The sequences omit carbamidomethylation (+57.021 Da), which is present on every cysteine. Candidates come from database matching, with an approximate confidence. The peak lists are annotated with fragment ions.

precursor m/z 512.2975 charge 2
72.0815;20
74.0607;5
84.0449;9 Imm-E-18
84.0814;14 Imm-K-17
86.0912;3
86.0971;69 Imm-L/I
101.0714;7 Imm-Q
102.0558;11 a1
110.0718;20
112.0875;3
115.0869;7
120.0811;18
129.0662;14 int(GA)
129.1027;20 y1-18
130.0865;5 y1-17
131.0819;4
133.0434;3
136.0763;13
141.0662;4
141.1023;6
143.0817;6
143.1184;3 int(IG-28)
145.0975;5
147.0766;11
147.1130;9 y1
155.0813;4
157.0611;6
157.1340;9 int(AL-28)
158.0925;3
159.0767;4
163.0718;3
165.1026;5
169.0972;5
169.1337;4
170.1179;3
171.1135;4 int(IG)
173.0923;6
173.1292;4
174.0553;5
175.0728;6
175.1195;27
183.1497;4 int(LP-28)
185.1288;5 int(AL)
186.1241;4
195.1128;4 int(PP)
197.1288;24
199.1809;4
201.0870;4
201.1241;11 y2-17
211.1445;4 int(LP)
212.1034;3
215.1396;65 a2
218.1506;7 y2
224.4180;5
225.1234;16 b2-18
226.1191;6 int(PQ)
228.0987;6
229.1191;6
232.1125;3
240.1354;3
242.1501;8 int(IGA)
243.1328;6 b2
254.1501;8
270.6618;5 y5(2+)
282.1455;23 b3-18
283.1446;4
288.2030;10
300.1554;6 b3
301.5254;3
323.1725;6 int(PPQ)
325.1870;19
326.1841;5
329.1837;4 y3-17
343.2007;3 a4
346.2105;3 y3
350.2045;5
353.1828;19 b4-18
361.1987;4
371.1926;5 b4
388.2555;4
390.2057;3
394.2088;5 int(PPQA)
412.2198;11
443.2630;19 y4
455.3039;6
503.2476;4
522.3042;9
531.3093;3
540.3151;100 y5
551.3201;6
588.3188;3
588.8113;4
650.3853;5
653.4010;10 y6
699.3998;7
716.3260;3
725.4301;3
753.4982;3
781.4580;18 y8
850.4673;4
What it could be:
* EIGALPPQAK, 0.99
Modified residues: none | Intensity explained: 57% | Cleavages seen: 8 of 9 | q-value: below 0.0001

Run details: Sample: Streptomyces peucetius subsp. caesius. Digested with trypsin. Instrument: Q Exactive HF (fragmentation by HCD).